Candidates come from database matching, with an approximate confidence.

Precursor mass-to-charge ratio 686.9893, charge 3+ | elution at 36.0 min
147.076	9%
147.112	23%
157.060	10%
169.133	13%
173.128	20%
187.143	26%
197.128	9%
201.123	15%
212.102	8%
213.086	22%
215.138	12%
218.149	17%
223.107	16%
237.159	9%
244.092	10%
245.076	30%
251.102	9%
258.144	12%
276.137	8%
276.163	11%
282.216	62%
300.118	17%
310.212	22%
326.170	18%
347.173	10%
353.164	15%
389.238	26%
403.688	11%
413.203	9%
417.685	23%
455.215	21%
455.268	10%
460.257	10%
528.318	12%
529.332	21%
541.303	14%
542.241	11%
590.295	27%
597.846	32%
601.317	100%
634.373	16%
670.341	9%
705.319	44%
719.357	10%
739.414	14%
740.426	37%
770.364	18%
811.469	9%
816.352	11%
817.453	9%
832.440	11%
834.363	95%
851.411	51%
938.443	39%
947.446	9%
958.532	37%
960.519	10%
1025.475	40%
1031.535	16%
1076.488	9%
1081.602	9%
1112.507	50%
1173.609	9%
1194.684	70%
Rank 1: M(ox)KASGVDELSSSYSPDLEK (99%)
Mods: oxidation on M1
Precursor mass error: -0.1 ppm
Explained intensity: 56%
Bonds covered: 12 of 18
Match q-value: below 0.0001
Organism: Phaeodactylum tricornutum
Fragment ions: {"147.112": "y1", "389.238": "y3", "601.317": "y5", "851.411": "y7", "938.443": "y8", "1025.475": "y9", "1112.507": "y10", "276.137": "b2", "347.173": "b3", "590.295": "b6", "705.319": "b7", "353.164": "b7^2", "834.363": "b8", "417.685": "b8^2", "947.446": "b9", "258.144": "y2-H2O", "670.341": "y6-H2O", "770.364": "b8-CH4SO", "816.352": "b8-H2O", "173.128": "internal LS-CO", "201.123": "internal LS", "213.086": "internal PD", "223.107": "internal SY-CO", "245.076": "internal DE", "251.102": "internal SY", "300.118": "internal SPD", "326.170": "internal PDL", "413.203": "internal SPDL", "455.215": "internal PDLE"}

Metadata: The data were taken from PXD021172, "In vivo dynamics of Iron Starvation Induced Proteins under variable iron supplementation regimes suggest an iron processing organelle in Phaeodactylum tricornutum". The origin of the sample is Phaeodactylum tricornutum. Sample details: material: cells. Protease used: trypsin. MS used: Q Exactive Plus.